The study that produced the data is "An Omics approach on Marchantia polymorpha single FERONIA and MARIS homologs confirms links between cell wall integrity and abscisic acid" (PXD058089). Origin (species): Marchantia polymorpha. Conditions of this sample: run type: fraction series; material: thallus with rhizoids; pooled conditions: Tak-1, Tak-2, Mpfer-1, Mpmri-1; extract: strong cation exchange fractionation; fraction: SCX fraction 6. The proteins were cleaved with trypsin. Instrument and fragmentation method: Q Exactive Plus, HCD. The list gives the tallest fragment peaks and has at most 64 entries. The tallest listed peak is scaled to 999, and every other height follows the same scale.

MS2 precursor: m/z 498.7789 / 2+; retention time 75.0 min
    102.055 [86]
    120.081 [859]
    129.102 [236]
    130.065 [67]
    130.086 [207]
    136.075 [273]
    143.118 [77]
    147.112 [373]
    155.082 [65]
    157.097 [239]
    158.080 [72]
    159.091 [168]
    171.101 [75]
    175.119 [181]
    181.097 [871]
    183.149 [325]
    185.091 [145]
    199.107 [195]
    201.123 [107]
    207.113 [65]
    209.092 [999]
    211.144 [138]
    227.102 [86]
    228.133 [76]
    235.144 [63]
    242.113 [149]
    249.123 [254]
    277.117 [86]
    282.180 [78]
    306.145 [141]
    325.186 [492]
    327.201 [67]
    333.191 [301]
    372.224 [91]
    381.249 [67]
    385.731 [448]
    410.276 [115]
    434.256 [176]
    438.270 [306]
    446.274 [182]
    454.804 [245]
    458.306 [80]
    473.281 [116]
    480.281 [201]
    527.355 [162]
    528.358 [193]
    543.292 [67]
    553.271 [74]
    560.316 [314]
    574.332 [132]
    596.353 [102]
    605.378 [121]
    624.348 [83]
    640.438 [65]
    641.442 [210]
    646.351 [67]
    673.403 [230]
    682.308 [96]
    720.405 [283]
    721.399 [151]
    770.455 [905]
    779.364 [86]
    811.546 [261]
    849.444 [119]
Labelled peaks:
  102.055 a1
  129.102 y1-H2O
  130.086 y1-NH3
  147.112 y1
  159.091 imm W
  199.107 a2
  209.092 b2-H2O
  227.102 b2
  306.145 b3-H2O
  325.186 internal PLN
  333.191 y2
  385.731 y6^2
  434.256 y7^2
  438.270 internal PLNL
  446.274 y3
  543.292 y4-NH3
  560.316 y4
  624.348 internal PLNLW
  646.351 b6-H2O
  673.403 y5
  721.399 internal PPLNLW
  770.455 y6
Leading candidate: EPPLNLWK [0.99]
Theoretical neutral mass: 995.5440 Da
Bond coverage: 7 of 7
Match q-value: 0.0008
Precursor neutral mass: 995.543 Da
Order not shown by the fragments: none